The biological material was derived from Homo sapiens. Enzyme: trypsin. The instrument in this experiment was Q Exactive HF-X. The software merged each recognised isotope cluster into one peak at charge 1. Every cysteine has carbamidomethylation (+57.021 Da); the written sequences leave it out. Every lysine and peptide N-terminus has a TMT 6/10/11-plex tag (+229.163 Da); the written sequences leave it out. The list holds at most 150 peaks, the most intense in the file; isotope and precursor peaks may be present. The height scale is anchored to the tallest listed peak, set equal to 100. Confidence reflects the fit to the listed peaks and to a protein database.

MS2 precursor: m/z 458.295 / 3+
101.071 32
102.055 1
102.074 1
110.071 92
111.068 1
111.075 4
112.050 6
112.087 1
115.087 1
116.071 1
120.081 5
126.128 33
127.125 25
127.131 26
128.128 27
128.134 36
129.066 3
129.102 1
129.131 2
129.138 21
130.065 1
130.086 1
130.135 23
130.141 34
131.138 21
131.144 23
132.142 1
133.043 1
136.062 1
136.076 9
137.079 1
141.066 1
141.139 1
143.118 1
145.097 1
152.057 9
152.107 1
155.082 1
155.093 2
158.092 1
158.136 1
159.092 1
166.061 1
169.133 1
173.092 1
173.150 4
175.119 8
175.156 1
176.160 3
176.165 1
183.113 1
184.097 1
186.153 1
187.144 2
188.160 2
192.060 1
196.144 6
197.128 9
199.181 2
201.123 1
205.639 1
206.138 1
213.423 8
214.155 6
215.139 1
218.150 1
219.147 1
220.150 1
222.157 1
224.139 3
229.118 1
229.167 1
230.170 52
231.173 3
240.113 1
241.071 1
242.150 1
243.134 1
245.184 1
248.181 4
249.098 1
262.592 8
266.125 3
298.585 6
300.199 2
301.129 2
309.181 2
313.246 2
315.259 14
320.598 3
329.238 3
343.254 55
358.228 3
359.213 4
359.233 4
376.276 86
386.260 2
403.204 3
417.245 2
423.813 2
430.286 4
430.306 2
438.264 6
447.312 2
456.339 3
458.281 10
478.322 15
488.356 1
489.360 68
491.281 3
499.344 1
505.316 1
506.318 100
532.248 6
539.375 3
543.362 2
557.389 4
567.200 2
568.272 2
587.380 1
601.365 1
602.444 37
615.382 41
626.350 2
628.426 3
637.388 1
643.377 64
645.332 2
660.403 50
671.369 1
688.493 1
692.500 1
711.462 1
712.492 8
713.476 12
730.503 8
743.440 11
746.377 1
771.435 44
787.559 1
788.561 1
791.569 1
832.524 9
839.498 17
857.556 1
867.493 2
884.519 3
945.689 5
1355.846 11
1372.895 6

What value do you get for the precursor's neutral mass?
Applying (m/z − 1.00728) × 3 yields 1371.863 Da.

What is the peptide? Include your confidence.
- LYHQLIK - firm

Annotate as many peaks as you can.
  506.318 b2
  110.071 imm(H)
  376.276 y1
  489.360 y2
  643.377 b3
  343.254 b1
  230.170 whole tag
  771.435 b4
  615.382 a3
  602.444 y3
  128.134 reporter
  130.141 reporter
  126.128 reporter
  101.071 imm(Q)
  128.128 reporter
  127.131 reporter
  127.125 reporter
  131.144 reporter
  130.135 reporter
  131.138 reporter
  129.138 reporter
  478.322 a2
  315.259 a1
  713.476 y4-17
  743.440 a4
  136.076 imm(Y)
  712.492 y4-18
  730.503 y4
  214.155 int(QL-28)
  111.075 imm(H) isotope
  231.173 whole tag isotope
  884.519 b5
  266.125 int(HQ)
  301.129 int(YH)
  867.493 b5-17
  129.131 reporter
  242.150 int(QL)
  102.074 imm(Q) isotope
  137.079 imm(Y) isotope
  132.142 reporter isotope
  245.184 y2^2+

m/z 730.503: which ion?
The signal at m/z 730.503 is annotated y4: the last 4 residues (QLIK), charge 1+.

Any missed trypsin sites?
No missed cleavages.

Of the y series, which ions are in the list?
y1, y2, y3 and y4.